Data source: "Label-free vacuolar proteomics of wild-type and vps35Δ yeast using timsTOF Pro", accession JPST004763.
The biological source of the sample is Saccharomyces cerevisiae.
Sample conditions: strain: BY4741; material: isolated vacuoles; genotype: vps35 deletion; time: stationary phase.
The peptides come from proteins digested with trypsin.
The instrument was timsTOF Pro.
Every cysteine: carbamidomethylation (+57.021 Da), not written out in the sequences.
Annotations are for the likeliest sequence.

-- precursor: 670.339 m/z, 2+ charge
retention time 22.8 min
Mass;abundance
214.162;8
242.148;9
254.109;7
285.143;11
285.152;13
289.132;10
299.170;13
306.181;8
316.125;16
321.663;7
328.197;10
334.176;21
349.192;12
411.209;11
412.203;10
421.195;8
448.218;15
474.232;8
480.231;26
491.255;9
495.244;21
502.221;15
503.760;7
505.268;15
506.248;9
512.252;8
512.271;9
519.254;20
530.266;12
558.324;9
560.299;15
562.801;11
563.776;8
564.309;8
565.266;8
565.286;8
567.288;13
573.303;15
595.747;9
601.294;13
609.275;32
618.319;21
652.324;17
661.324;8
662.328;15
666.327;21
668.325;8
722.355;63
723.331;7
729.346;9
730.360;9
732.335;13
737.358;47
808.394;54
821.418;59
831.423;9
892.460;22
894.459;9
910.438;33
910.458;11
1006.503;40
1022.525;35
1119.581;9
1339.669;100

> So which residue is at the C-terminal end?
Lysine, written K.

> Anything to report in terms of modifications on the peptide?
No modifications to list.

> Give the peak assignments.
  349.192 y3 +AMK
  480.231 y4 +M
  609.275 y5 +E
  722.355 y6 +I
  821.418 y7 +V
  411.209 y7++
  892.460 y8 +A
  1006.503 y9 +N
  503.760 y9++
  1119.581 y10 +I
  560.299 y10++
  334.176 b3 +YGI
  448.218 b4 +N
  519.254 b5 +A
  618.319 b6 +V
  495.244 y9-NH3++
  502.221 b5-NH3
  601.294 b6-NH3
  306.181 a3
  661.324 parent-H2O++
  1339.669 parent
  299.170 INA internal

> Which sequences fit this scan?
#1 YGINAVIEMAMK [0.99]

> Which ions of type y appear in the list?
y3, y4, y5, y6, y7, y8, y9 and y10.